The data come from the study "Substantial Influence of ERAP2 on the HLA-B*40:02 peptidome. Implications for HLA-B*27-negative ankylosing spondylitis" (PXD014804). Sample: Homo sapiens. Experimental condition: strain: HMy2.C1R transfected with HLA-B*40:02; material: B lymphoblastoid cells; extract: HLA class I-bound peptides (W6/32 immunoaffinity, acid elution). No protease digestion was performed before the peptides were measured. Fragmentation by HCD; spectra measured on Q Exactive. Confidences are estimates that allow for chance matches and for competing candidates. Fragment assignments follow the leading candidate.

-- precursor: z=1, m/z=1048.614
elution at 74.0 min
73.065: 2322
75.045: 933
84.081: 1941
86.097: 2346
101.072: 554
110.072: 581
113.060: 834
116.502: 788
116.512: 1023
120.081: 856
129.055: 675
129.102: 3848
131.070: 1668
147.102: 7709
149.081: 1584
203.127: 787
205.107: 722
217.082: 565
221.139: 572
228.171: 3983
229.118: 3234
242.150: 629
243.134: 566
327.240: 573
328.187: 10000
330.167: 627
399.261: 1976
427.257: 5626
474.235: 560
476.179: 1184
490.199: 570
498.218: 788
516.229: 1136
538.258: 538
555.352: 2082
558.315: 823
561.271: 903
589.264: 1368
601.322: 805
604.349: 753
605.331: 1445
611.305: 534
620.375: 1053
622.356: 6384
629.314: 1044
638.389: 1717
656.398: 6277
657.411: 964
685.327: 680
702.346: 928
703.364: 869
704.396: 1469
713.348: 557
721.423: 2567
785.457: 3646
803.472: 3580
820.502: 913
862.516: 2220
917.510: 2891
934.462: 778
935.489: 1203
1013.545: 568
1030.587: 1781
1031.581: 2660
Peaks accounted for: y_5 at 622.356, y_6 at 721.423, y_7 at 820.502, b_2 at 229.118, b_3 at 328.187, b_4 at 427.257, b_5 at 555.352, b_6 at 656.398, b_7 at 803.472, b_8 at 917.510, y_5-H2O at 604.349, y_5-NH3 at 605.331, y_6-NH3 at 704.396, b_6-H2O at 638.389, b_7-H2O at 785.457, a_4 at 399.261, parent-H2O at 1030.587, parent-NH3 at 1031.581, int. VK at 228.171, int. VVK at 327.240, K-NH3 immonium at 84.081, L/I immonium at 86.097, F immonium at 120.081
Call: VEVVKTFNL 90%
PTMs: none
Monoisotopic mass: 1047.5964 Da
Bond coverage: 7 of 8
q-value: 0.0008
From protein: Histone deacetylase 2 (HDAC2, Q92769)
Observed mass: 1047.607 Da